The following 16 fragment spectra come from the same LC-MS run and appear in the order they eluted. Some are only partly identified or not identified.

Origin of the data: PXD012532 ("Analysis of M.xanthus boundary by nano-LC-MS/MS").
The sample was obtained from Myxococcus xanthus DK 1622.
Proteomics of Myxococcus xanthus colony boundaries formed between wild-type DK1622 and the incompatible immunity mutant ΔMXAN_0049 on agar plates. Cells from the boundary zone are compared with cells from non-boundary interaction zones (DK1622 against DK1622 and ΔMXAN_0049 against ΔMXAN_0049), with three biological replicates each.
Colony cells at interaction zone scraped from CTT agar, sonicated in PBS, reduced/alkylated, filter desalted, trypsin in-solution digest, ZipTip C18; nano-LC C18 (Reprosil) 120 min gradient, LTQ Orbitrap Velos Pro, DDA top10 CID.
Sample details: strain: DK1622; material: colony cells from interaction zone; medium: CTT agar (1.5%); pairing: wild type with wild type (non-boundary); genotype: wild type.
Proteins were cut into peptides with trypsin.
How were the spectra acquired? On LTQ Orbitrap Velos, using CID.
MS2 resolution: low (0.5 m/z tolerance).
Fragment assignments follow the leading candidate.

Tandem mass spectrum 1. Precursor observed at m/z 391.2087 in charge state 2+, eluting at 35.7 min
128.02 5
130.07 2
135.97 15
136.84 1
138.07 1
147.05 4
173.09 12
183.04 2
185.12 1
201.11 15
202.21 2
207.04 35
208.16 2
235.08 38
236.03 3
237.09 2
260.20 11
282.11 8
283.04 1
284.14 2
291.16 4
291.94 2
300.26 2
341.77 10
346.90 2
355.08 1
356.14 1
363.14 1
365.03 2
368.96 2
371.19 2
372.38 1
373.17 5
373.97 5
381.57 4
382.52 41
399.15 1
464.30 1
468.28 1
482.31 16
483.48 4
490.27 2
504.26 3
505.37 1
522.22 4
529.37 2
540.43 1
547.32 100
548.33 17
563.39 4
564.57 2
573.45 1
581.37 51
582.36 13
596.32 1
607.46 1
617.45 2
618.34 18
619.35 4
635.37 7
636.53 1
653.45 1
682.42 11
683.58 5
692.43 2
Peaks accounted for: 147.05: y(1), 207.04: a(2), 235.08: b(2), 260.20: y(2), 371.19: y(3)-H2O, 382.52: prec-H2O^2, 504.26: b(5)-H2O, 505.37: b(5)-H2O M+1, 522.22: b(5), 547.32: y(5), 548.33: y(5) M+1, 618.34: y(6), 619.35: y(6) M+1, 635.37: b(6), 636.53: b(6) M+1
Best candidate: YAGTEIK (moderate, 70%) / something unlisted (very low, 30%)
Measured neutral mass: 780.403 Da

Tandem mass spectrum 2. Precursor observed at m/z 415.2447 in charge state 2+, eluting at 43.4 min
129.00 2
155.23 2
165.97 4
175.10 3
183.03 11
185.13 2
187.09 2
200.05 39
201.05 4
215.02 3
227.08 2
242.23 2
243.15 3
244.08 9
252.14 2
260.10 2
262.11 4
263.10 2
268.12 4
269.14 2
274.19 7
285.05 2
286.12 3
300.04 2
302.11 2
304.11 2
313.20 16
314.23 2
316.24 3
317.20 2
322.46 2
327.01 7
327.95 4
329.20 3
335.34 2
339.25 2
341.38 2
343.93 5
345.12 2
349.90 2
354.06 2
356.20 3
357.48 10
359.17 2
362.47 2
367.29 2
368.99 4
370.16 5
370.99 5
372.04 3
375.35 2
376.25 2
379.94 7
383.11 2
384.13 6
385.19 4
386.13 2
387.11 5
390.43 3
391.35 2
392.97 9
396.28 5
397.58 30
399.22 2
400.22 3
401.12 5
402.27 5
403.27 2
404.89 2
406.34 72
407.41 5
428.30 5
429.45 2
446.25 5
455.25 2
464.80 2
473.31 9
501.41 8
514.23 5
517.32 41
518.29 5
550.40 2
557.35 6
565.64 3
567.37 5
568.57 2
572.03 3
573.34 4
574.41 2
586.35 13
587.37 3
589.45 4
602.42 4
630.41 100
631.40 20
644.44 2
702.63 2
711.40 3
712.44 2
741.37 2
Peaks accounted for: 183.03: b(2)-NH3, 200.05: b(2), 244.08: y(2)-H2O, 262.11: y(2), 313.20: b(3), 384.13: b(4), 406.34: prec-H2O^2, 446.25: y(4), 517.32: y(5), 518.29: y(5) M+1, 550.40: b(6)-H2O, 630.41: y(6), 631.40: y(6) M+1
Best candidate: AQIAALDK (high, 90%)
PTMs: none; Theoretical neutral mass: 828.4705 Da; Taxon: Myxococcus xanthus; Measured neutral mass: 828.475 Da

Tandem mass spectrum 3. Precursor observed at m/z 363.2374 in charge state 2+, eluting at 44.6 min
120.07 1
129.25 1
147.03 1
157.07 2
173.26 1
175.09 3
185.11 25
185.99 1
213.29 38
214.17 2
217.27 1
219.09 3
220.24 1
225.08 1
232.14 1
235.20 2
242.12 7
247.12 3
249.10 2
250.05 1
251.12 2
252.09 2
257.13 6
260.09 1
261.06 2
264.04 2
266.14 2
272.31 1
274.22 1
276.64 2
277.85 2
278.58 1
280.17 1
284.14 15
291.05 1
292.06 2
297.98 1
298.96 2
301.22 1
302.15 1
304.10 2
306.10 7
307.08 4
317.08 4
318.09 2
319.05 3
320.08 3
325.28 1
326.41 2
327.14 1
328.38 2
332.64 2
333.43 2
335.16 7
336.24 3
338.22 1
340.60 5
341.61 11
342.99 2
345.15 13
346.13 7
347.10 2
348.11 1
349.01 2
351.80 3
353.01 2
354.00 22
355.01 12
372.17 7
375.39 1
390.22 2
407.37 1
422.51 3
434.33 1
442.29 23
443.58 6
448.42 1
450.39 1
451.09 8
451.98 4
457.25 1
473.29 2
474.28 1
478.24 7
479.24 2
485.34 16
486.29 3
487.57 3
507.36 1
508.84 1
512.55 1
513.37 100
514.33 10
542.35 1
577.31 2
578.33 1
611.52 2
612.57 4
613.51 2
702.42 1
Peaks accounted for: 175.09: y(1), 185.11: a(2), 213.29: b(2), 284.14: b(3), 345.15: y(3), 354.00: prec-H2O^2, 442.29: y(4), 513.37: y(5), 514.33: y(5) M+1
Best candidate: IVAPIGR (high, 85%) / something unlisted (very low, 15%)
PTMs: none; Theoretical neutral mass: 724.4596 Da; Taxon: Myxococcus xanthus; Measured neutral mass: 724.460 Da

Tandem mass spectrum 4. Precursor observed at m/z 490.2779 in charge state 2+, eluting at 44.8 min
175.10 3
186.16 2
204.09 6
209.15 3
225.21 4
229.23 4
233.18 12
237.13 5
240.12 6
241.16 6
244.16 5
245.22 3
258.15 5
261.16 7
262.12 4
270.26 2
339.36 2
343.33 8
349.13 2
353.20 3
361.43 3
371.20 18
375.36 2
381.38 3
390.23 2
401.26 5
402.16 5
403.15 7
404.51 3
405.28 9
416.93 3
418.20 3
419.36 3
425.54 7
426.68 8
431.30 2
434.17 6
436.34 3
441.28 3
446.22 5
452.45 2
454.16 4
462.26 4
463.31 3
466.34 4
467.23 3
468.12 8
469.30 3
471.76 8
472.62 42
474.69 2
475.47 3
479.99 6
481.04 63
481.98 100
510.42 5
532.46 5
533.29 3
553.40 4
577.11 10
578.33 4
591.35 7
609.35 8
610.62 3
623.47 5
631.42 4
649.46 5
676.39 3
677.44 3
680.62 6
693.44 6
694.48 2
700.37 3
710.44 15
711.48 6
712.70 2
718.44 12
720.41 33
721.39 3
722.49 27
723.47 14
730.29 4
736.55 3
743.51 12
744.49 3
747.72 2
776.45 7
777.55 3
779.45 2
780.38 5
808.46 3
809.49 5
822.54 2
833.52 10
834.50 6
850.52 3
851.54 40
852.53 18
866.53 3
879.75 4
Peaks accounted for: 186.16: y(2)-H2O, 204.09: y(2), 241.16: b(2)-NH3, 258.15: b(2), 343.33: a(3), 371.20: b(3), 426.68: y(7)^2, 481.04: prec-H2O^2, 591.35: y(5)-H2O, 609.35: y(5), 722.49: y(6), 723.47: y(6) M+1, 776.45: b(6), 777.55: b(6) M+1, 833.52: b(7), 851.54: y(7), 852.53: y(7) M+1
Best candidate: KEIEYLGK (moderate, 80%) / something unlisted (very low, 20%)
Measured neutral mass: 978.541 Da

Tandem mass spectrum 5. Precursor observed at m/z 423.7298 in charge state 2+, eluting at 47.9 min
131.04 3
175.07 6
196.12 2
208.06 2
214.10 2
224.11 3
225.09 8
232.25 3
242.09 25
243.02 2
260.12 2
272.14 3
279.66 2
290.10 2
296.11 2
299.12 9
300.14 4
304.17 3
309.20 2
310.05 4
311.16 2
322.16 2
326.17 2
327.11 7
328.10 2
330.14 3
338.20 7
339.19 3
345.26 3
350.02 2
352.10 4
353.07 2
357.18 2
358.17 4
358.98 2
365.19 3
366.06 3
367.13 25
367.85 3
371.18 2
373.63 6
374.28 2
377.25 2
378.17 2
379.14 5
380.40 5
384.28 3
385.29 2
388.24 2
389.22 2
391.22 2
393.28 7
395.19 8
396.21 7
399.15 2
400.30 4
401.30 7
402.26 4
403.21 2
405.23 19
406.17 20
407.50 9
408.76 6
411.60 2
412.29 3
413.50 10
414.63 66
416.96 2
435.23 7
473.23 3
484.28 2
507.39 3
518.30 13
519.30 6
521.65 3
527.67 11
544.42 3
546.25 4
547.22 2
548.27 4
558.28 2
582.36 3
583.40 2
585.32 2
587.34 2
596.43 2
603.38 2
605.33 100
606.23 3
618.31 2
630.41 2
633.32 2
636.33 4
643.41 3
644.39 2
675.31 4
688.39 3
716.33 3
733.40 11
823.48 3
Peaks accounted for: 175.07: y(1), 214.10: a(2), 224.11: b(2)-H2O, 225.09: b(2)-NH3, 242.09: b(2), 299.12: b(3), 304.17: y(2), 367.13: y(6)^2, 395.19: b(4)-NH3, 412.29: b(4), 414.63: prec-H2O^2, 435.23: y(3), 548.27: y(4), 605.33: y(5), 606.23: y(5) M+1, 716.33: y(6)-NH3, 733.40: y(6)
Best candidate: IQGLMER (high, 95%)
PTMs: none; Theoretical neutral mass: 845.4429 Da; Taxon: Myxococcus xanthus; Measured neutral mass: 845.445 Da

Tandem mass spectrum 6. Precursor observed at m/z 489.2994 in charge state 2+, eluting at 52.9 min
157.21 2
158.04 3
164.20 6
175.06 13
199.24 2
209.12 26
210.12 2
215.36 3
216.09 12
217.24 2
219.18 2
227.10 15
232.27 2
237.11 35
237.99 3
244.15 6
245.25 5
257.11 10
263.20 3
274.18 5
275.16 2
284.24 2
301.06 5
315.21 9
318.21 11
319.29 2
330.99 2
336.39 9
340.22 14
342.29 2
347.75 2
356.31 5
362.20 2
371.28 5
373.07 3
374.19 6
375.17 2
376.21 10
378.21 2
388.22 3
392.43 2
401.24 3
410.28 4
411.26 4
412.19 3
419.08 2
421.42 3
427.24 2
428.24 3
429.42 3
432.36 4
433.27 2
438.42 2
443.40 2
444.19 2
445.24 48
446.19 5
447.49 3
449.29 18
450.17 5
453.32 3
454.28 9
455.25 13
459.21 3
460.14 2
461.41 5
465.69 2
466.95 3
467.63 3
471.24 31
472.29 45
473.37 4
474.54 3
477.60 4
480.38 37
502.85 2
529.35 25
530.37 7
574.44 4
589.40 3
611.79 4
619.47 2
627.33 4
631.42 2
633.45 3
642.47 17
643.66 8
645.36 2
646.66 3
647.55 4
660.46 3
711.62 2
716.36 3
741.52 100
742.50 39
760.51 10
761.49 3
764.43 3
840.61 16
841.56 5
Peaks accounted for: 175.06: y(1), 209.12: a(2), 219.18: b(2)-H2O, 232.27: y(2), 237.11: b(2), 318.21: b(3)-H2O, 336.39: b(3), 449.29: b(4), 450.17: b(4) M+1, 480.38: prec-H2O^2, 529.35: y(5), 530.37: y(5) M+1, 642.47: y(6), 643.66: y(6) M+1, 741.52: y(7), 742.50: y(7) M+1, 840.61: y(8), 841.56: y(8) M+1
Best candidate: HVVLPLSGR (very high, 98%)
PTMs: none; Theoretical neutral mass: 976.5818 Da; Taxon: Myxococcus xanthus; Measured neutral mass: 976.584 Da

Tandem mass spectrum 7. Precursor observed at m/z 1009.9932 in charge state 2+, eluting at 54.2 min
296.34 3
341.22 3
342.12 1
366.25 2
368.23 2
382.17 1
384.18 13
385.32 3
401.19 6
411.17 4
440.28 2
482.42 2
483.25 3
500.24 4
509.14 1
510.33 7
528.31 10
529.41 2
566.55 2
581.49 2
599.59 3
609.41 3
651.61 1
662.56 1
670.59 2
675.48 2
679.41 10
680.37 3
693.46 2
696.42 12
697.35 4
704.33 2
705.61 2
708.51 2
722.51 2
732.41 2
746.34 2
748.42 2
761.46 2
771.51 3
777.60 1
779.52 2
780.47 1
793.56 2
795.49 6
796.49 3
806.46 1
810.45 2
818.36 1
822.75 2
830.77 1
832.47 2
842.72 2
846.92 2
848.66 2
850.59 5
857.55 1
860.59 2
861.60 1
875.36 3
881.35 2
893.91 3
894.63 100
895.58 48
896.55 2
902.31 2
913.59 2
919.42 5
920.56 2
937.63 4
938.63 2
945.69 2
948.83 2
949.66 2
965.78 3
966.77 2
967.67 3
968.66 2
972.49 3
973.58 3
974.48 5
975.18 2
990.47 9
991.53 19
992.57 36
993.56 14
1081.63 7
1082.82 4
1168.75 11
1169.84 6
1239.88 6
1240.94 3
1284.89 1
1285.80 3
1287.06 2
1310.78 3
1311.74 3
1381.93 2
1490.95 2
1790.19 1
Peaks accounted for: none made
Best candidate: unidentified
Measured neutral mass: 2017.972 Da

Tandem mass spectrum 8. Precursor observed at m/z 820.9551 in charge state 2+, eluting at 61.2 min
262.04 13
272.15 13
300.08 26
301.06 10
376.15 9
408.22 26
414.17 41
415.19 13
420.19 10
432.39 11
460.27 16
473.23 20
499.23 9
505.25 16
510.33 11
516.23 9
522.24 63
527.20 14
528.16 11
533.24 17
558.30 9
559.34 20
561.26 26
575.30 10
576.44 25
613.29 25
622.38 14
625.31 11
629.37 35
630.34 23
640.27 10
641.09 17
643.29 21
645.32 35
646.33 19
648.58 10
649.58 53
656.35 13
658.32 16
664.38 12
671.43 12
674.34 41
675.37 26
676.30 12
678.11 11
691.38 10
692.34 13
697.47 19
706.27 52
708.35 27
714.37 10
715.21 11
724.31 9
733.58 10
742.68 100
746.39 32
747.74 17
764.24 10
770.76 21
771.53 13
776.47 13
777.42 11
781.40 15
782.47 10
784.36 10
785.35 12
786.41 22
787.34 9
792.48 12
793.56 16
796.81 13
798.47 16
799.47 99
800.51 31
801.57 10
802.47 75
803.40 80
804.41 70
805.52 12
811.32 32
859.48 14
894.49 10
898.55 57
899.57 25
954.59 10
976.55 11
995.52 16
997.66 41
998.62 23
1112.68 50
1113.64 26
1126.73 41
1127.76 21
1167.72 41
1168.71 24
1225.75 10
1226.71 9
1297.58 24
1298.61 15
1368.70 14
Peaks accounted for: none made
Best candidate: none found
Measured neutral mass: 1639.896 Da

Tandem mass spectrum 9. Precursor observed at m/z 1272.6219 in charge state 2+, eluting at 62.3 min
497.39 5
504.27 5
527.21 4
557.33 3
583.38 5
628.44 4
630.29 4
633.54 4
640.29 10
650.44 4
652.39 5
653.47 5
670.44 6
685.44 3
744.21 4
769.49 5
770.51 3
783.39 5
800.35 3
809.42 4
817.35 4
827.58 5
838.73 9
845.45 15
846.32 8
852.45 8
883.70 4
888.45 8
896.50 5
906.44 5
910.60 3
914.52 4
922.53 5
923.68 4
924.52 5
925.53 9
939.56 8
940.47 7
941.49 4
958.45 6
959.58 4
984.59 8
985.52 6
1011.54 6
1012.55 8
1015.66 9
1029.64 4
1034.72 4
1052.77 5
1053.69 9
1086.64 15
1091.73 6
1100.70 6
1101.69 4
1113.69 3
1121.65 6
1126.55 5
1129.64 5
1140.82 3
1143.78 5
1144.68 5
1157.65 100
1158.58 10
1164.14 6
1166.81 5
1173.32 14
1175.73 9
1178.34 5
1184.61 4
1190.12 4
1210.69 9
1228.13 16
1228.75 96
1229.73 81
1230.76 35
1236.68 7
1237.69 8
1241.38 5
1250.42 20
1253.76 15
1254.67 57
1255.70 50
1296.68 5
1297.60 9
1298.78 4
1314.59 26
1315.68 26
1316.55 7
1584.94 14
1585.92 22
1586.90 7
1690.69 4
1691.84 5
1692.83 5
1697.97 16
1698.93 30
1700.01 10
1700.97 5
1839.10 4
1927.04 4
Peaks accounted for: none made
Best candidate: unidentified
Measured neutral mass: 2543.229 Da

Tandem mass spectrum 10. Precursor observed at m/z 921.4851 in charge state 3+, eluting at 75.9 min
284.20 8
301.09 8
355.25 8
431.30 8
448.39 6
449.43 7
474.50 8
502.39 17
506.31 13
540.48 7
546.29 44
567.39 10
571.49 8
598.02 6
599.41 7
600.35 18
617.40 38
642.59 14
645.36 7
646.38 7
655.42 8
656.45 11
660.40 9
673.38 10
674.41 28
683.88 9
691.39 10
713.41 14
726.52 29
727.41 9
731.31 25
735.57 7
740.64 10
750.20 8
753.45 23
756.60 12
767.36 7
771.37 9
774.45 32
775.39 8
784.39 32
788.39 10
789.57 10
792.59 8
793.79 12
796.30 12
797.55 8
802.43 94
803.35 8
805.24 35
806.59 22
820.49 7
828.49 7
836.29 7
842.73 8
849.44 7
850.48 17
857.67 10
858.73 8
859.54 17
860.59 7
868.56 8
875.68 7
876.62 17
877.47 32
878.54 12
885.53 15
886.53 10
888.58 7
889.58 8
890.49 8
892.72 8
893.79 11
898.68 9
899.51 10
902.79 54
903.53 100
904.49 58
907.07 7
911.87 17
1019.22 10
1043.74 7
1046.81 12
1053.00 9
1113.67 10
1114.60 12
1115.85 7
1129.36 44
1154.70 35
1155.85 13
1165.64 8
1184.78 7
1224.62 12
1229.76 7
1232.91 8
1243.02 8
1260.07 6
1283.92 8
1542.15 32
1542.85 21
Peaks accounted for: none made
Best candidate: not identified
Measured neutral mass: 2761.433 Da

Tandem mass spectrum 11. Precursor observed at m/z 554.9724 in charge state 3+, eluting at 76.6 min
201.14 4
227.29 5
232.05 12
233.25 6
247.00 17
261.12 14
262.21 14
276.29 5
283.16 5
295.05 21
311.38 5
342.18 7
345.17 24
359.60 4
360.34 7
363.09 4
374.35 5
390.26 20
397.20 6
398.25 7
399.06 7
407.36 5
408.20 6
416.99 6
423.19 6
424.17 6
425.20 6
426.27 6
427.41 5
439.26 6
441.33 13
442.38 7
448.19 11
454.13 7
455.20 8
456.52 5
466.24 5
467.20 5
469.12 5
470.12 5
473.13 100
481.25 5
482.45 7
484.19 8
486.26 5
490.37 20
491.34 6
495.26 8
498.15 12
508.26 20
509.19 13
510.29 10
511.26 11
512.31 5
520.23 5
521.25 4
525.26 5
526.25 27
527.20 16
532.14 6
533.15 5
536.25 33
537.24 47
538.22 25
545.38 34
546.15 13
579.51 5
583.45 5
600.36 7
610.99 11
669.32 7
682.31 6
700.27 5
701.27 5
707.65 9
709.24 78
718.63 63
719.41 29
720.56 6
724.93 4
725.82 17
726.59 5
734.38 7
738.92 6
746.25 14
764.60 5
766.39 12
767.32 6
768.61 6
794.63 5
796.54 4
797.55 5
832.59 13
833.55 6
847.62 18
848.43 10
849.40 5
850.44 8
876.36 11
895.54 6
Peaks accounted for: 232.05: y(2), 247.00: b(2), 345.17: y(3), 448.19: y(9)^2, 473.13: y(14)^3, 490.37: b(10)-H2O^2, 498.15: y(10)^2, 545.38: y(11)-H2O^2, 610.99: y(12)^2, 669.32: b(6), 707.65: b(14)-H2O^2, 709.24: y(14)^2, 766.39: y(15)^2, 895.54: y(9)
Best candidate: MDPVLLVGTASPHLGR (high, 85%) / something unlisted (very low, 15%)
PTMs: none; Theoretical neutral mass: 1661.8923 Da; Taxon: Myxococcus xanthus; Measured neutral mass: 1661.895 Da

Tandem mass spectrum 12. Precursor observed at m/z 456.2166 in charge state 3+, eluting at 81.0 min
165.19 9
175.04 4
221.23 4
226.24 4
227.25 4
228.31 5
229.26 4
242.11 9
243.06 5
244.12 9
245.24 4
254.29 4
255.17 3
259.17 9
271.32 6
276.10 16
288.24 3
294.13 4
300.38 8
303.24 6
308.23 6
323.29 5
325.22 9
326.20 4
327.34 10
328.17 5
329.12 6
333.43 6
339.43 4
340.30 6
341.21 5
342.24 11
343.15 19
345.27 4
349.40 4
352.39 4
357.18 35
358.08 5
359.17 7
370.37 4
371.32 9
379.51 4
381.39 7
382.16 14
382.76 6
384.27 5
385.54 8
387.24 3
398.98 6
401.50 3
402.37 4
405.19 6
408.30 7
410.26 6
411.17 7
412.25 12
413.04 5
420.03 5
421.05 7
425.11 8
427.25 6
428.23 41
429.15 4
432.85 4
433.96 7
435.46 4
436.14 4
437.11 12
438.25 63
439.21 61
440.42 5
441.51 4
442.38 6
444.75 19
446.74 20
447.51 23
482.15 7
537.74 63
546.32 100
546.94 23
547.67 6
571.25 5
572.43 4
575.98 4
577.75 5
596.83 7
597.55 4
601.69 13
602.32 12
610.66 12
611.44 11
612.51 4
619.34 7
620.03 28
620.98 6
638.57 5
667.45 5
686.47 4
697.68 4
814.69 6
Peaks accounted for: 175.04: y(1), 276.10: y(2), 325.22: y(7)^2, 546.32: b(11)^2
Best candidate: ELWSSDGTSAGTR (low, 45%) / something unlisted (low, 55%)
Measured neutral mass: 1365.628 Da

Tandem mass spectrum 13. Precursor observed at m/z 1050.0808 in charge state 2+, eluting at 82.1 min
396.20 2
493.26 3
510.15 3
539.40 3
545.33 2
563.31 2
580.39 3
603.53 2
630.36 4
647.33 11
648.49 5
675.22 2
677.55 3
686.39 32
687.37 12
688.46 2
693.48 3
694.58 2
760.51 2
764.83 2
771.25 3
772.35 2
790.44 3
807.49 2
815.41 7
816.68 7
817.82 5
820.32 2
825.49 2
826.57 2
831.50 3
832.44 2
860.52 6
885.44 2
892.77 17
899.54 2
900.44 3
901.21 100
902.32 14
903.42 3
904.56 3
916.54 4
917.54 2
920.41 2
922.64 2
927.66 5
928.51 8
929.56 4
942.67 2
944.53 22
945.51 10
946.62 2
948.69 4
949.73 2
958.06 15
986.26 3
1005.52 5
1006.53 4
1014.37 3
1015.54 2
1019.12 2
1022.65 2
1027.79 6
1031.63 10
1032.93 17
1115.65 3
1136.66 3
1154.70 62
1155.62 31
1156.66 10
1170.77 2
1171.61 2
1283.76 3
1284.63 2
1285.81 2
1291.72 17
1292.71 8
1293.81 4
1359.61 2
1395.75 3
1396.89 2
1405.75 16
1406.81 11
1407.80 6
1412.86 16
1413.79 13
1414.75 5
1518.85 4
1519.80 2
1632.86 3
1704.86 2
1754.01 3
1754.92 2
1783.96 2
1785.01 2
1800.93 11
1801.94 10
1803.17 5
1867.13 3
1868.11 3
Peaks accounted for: none made
Best candidate: no peptide assigned
Measured neutral mass: 2098.147 Da

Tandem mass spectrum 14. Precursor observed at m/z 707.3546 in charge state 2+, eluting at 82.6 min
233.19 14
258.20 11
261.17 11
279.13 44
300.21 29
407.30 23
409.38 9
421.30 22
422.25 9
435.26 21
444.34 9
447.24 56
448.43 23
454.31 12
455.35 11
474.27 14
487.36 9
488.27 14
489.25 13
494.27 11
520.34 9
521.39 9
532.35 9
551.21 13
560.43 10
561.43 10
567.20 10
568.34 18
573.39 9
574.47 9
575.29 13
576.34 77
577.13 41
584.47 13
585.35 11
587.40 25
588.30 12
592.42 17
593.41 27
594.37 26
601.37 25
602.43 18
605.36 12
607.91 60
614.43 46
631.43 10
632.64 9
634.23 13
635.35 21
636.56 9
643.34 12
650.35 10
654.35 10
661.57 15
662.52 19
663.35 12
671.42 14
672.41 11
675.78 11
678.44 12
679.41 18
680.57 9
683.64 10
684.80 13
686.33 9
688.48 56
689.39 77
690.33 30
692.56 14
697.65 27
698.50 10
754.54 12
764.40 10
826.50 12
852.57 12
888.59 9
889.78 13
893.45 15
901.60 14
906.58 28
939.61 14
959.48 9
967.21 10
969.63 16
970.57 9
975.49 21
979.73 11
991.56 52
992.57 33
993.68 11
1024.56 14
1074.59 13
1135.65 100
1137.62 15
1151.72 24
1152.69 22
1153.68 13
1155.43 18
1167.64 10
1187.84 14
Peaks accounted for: none made
Best candidate: unassigned
Measured neutral mass: 1412.695 Da

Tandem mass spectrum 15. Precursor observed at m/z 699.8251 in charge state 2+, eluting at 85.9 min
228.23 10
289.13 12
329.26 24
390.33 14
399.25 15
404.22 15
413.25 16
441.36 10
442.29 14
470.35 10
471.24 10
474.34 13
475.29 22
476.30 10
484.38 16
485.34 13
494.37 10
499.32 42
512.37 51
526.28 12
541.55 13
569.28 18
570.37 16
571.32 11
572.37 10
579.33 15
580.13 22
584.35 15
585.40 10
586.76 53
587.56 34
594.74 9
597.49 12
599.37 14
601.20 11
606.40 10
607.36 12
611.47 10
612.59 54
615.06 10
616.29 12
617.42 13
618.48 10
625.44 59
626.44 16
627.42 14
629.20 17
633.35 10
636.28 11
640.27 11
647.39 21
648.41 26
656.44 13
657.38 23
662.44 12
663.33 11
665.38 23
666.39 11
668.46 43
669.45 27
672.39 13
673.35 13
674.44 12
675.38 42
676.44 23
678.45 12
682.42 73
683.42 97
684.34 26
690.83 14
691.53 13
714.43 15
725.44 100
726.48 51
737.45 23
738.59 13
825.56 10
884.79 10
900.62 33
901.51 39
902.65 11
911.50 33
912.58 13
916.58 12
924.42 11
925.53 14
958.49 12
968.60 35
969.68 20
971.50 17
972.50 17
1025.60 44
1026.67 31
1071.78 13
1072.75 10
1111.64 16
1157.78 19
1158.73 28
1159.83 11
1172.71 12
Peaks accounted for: 289.13: y(3), 471.24: a(5), 475.29: y(4), 499.32: b(5), 690.83: prec-H2O^2, 737.45: y(6), 738.59: y(6) M+1, 900.62: y(7), 924.42: b(8), 971.50: y(8)
Best candidate: GLEQAYDFWGGR (very low, 30%) / something unlisted (moderate, 70%)
Measured neutral mass: 1397.636 Da

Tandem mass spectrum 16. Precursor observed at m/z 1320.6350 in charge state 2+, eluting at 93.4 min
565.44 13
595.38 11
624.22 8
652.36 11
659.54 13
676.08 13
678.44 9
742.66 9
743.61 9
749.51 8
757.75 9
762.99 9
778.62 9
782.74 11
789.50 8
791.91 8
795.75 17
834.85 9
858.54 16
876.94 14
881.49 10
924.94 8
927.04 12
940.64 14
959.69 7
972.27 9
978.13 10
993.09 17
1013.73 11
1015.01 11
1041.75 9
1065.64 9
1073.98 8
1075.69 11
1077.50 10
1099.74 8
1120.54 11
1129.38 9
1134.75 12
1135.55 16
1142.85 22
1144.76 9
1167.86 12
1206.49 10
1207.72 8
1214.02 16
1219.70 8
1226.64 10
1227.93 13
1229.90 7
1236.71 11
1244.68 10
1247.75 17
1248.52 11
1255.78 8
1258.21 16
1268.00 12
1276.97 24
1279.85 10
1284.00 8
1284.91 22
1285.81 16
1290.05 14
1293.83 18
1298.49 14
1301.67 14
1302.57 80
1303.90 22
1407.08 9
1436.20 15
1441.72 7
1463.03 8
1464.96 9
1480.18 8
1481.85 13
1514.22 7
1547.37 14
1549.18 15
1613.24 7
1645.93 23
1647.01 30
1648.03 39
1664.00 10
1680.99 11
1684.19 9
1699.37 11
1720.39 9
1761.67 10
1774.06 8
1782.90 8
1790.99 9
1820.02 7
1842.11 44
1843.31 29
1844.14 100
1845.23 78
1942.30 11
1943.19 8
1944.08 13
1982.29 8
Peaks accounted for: none made
Best candidate: not identified
Measured neutral mass: 2639.255 Da